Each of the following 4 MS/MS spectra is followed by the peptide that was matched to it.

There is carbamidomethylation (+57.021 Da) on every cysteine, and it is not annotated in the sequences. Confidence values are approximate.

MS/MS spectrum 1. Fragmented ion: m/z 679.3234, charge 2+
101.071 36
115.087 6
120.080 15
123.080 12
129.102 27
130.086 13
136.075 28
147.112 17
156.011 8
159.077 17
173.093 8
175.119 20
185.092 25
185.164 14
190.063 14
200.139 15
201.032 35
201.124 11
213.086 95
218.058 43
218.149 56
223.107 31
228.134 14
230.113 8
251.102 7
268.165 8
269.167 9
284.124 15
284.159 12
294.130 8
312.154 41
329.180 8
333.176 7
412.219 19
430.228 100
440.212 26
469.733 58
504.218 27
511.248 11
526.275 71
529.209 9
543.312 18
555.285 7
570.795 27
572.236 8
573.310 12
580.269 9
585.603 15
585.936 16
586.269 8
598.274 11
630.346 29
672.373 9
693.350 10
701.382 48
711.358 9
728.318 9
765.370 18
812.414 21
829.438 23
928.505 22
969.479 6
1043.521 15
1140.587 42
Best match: GCPDVQASLPDAK
Probability correct: 0.99
Order not shown by the fragments: G1-C2
Assigned peaks: 101.071 -> immonium Q, 129.102 -> y1-H2O, 130.086 -> y1-NH3, 147.112 -> y1, 190.063 -> a2, 200.139 -> y2-H2O, 201.124 -> y2-NH3, 218.058 -> b2, 218.149 -> y2, 284.124 -> internal-PDA, 312.154 -> internal-PDV, 333.176 -> y3, 412.219 -> y4-H2O, 430.228 -> y4, 440.212 -> internal-PDVQ, 511.248 -> internal-PDVQA, 529.209 -> b5, 543.312 -> y5, 570.795 -> y11^2, 630.346 -> y6, 701.382 -> y7, 812.414 -> y8-NH3, 829.438 -> y8, 928.505 -> y9, 1043.521 -> y10, 1140.587 -> y11

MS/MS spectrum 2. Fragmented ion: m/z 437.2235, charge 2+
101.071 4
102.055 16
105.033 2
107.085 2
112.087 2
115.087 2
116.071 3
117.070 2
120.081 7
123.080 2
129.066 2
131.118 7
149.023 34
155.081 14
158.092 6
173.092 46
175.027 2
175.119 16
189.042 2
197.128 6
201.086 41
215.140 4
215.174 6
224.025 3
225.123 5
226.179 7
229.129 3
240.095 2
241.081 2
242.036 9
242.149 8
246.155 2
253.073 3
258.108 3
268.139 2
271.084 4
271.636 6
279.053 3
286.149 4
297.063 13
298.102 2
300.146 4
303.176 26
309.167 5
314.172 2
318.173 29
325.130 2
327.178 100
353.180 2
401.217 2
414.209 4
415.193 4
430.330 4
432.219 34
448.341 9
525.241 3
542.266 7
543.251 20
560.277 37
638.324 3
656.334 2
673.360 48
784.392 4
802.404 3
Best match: AELQEGAR
Probability correct: 0.99
Order not shown by the fragments: none
Assigned peaks: 101.071 -> immonium Q, 102.055 -> immonium E, 112.087 -> immonium R-NH3, 129.066 -> internal-GA, 158.092 -> y1-NH3, 173.092 -> a2, 175.119 -> y1, 201.086 -> b2, 229.129 -> y2-NH3, 240.095 -> internal-QE-H2O, 242.149 -> internal-LQ, 246.155 -> y2, 258.108 -> internal-QE, 271.636 -> y5-H2O^2, 286.149 -> y3-NH3, 303.176 -> y3, 314.172 -> b3, 414.209 -> y4-H2O, 415.193 -> y4-NH3, 432.219 -> y4, 542.266 -> y5-H2O, 543.251 -> y5-NH3, 560.277 -> y5, 656.334 -> y6-NH3, 673.360 -> y6, 784.392 -> y7-H2O, 802.404 -> y7

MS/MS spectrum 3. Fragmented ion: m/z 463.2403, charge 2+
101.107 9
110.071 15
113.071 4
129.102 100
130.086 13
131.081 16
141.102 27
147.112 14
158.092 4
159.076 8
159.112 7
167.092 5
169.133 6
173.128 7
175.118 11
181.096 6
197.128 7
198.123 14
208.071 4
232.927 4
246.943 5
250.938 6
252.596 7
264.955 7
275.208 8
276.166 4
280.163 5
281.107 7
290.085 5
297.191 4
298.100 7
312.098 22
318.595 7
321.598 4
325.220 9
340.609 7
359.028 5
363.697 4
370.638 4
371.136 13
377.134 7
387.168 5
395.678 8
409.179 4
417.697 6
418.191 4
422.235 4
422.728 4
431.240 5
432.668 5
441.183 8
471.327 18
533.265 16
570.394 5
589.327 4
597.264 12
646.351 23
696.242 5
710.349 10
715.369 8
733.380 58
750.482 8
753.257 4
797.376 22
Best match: KSLSSM[Oxidation]TR
Probability correct: 0.90
Order not shown by the fragments: S4-M6
Assigned peaks: 101.107 -> a1, 158.092 -> y1-NH3, 175.118 -> y1, 198.123 -> b2-H2O, 276.166 -> y2, 431.240 -> p-CH4SO^2, 533.265 -> y5-CH4SO, 597.264 -> y5, 646.351 -> y6-CH4SO, 710.349 -> y6, 733.380 -> y7-CH4SO, 797.376 -> y7

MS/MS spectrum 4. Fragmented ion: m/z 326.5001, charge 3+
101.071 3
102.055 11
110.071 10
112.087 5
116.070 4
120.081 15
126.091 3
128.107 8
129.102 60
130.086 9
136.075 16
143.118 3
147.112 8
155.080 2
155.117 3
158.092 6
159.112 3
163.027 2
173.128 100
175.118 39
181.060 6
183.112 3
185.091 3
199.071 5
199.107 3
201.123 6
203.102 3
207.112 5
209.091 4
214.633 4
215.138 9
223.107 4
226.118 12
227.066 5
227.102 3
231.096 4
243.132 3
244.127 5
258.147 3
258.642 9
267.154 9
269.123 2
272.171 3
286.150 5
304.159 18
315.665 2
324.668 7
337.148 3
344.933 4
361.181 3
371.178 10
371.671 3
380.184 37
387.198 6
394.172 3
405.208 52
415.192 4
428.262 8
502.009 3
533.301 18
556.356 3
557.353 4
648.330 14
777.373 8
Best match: SLEDKTER
Probability correct: 0.99
Order not shown by the fragments: S1-L2
Assigned peaks: 102.055 -> immonium E, 112.087 -> immonium R-NH3, 158.092 -> y1-NH3, 173.128 -> a2, 175.118 -> y1, 183.112 -> b2-H2O, 201.123 -> b2, 203.102 -> internal-TE-CO, 215.138 -> internal-LE-CO, 231.096 -> internal-TE, 243.132 -> internal-LE, 244.127 -> internal-DK, 258.147 -> y4-H2O^2, 258.642 -> y4-NH3^2, 267.154 -> y4^2, 286.150 -> y2-H2O, 304.159 -> y2, 315.665 -> y5-H2O^2, 324.668 -> y5^2, 380.184 -> y6-H2O^2, 387.198 -> y3-H2O, 405.208 -> y3, 533.301 -> y4, 648.330 -> y5, 777.373 -> y6

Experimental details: Species in the dataset: Mycobacterium tuberculosis and Homo sapiens. Proteins digested by filter-aided sample preparation (FASP) with trypsin; shotgun LC-MS/MS on an Ultimate 3000 nano-LC coupled to a Q Exactive mass spectrometer, data-dependent acquisition. Cleaved with trypsin. Measured on Q Exactive (HCD).